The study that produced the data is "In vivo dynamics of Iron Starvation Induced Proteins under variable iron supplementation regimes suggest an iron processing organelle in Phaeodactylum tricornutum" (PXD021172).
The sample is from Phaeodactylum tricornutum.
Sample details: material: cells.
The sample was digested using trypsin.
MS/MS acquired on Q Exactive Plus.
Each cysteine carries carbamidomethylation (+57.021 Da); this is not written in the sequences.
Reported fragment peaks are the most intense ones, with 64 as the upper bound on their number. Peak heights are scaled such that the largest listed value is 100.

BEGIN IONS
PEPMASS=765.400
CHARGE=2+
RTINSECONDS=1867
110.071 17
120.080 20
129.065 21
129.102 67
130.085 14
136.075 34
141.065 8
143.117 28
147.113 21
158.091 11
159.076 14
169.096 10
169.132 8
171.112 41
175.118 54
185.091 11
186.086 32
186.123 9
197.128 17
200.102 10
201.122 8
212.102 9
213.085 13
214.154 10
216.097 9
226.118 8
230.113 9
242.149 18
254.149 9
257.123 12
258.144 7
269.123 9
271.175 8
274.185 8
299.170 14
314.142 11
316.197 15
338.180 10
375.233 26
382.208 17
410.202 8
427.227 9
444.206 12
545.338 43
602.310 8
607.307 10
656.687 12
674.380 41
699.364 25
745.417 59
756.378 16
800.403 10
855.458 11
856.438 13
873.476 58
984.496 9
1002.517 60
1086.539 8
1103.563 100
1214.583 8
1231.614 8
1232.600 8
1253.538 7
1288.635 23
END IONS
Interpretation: LGAGQTEQAEGLTVR (prob. 99%)
Mods: none
Elemental formula: C63H108N20O24
Explained intensity: 62%
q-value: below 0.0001
Source protein: histone acetyltransferase (PHATRDRAFT_45703, B7FYK8)
Protein's organism: Phaeodactylum tricornutum
Residues whose order the peaks leave open: L1-G2, G11-L12
Assigned peaks: y10+ (1103.563), y9+ (1002.517), y7+ (745.417), y8+ (873.476), y1+ (175.118), y5+ (545.338), b2+ (171.112), y6+ (674.380), int GQ (186.086), a2+ (143.117), y3+ (375.233), y12+ (1288.635), int GA (129.065), b3+ (242.149), b4+ (299.170), int AGQ (257.123), int GAGQ (314.142), y8-H2O+ (855.458), y1-NH3+ (158.091), int QA (200.102), a3+ (214.154), y11-H2O++ (607.307), b5+ (427.227), int QT-H2O (212.102), int QT (230.113), b5-NH3+ (410.202), int TV (201.122), y2+ (274.185), y11+ (1231.614), y10-NH3+ (1086.539), a4+ (271.175)